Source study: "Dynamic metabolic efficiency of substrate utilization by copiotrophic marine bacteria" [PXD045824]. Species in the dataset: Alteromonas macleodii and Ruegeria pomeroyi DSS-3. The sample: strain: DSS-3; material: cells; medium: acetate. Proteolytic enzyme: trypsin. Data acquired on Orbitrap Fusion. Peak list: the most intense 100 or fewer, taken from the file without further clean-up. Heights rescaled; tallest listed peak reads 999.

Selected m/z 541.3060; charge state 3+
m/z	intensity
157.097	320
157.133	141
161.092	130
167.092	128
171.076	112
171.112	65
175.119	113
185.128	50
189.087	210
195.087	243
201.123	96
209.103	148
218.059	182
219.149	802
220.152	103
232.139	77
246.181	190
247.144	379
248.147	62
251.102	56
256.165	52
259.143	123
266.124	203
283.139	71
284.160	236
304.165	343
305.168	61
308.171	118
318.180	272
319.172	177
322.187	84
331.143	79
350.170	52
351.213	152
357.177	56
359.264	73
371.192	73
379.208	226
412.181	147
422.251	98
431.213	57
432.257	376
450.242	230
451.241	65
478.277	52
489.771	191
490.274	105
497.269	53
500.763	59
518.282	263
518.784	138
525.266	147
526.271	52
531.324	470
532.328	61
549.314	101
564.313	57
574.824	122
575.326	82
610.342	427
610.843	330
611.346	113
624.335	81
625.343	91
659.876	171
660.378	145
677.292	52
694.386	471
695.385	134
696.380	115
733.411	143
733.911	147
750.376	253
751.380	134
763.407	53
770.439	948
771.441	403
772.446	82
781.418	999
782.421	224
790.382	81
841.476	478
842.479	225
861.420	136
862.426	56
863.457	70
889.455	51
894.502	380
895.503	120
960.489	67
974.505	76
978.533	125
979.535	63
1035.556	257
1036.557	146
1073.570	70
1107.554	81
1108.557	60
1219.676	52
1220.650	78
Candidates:
1. GVFVAIGHAPANELVK	99%
Elemental formula: C75H120N20O20 | Error: -1.6 ppm | Explained intensity: 44% | Cleavages seen: 10 of 15 | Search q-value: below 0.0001 | Measured neutral mass: 1620.896 Da | Order not shown by the fragments: G1-V2, P10-E13, V15-K16
Annotated peaks: 157.097 [b2], 246.181 [y2], 266.124 [int(GHA)], 283.139 [int(PAN)], 304.165 [b3], 305.168 [b3 iso1], 308.171 [int(IGH)], 318.180 [int(FVA)], 357.177 [int(NEL)], 359.264 [y3], 379.208 [int(AIGH)], 412.181 [int(PANE)], 489.771 [y9(2+)], 490.274 [y9(2+) iso1], 518.282 [y10(2+)], 518.784 [y10(2+) iso1], 525.266 [int(PANEL)], 526.271 [int(PANEL) iso1], 574.824 [y11(2+)], 575.326 [y11(2+) iso1], 610.342 [y12(2+)], 610.843 [y12(2+) iso1], 611.346 [y12(2+) iso2], 624.335 [int(PANELV)], 659.876 [y13(2+)], 660.378 [y13(2+) iso1], 733.411 [y14(2+)], 733.911 [y14(2+) iso1], 770.439 [y7], 771.441 [y7 iso1], 772.446 [y7 iso2], 841.476 [y8], 842.479 [y8 iso1], 978.533 [y9], 979.535 [y9 iso1], 1035.556 [y10], 1036.557 [y10 iso1], 1219.676 [y12]